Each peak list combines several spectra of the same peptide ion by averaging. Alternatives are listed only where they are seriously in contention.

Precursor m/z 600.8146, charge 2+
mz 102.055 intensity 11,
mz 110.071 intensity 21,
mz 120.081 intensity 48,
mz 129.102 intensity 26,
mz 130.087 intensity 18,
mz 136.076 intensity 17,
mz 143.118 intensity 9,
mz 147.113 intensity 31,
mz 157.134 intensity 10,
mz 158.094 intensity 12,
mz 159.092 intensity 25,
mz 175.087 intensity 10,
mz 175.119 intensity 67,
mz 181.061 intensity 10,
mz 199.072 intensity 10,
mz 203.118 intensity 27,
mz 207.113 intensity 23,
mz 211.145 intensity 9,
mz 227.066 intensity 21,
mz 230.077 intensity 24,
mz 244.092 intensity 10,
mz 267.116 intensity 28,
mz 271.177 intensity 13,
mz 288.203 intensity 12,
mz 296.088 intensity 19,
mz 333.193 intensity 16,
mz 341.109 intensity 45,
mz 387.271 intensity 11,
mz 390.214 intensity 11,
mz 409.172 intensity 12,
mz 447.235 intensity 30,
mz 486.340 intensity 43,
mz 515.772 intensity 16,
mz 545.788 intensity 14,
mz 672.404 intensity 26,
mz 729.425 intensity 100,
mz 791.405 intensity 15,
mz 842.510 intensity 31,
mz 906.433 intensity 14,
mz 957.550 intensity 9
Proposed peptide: ENN[Deamidated]LGADVVLR, 90%; EN[Deamidated]NLGADVVLR, 5%
The doubt is over which residue is modified.
Mods: deamidation on N3; Calculated monoisotopic mass: 1199.6146 Da; Share of listed intensity explained: 47%; Backbone bonds with an ion: 8 of 10; From protein: Valine--tRNA ligase (valS, P07118); Position in protein: 457-467; Species: Escherichia coli; Order taken from the database: E1-N2, A6-D7
Fragment assignments for the leading candidate: y1 = 175.12; y2 = 288.20; y3 = 387.27; y4 = 486.34; y6 = 672.40; y7 = 729.43; y8 = 842.51; b2 = 244.09; y1-NH3 = 158.09; y2-NH3 = 271.18; b2-NH3 = 227.07; b3-H2O = 341.11; a1 = 102.06; int NN[Deamidated] = 230.08

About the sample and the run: Sample species: Escherichia coli. The data were collected using HCD fragmentation.